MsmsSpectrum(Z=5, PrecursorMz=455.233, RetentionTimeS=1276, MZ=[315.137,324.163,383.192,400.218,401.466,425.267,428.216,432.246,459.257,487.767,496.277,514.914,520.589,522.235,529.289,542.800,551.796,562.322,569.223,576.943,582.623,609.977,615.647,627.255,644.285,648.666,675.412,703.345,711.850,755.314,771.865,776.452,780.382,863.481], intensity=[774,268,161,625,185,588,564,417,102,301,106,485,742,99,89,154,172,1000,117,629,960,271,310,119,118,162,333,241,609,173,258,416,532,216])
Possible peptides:
1. AGADIVSVHC(+57.02)E(+14.02)QQSTIHLHR - 85%
Cleavages seen: 10 of 19; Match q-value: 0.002; Precursor neutral mass: 2271.129 Da
Explained peaks:
400.218: a5
425.267: y3
428.216: b5
432.246: y7++
487.767: y8-NH3++
496.277: y8++
520.589: y12+++
551.796: y9-NH3++
562.322: y4
582.623: y14+++
615.647: y15+++
675.412: y5
703.345: y11-NH3++
711.850: y11++
771.865: y12-NH3++
776.452: y6
780.382: y12++
863.481: y7

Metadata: Sample organism: Arabidopsis thaliana. Conditions of this sample: material: rosette leaf, StrepTactin affinity eluate. The enzyme used for digestion was trypsin. The measurements were made on Q Exactive.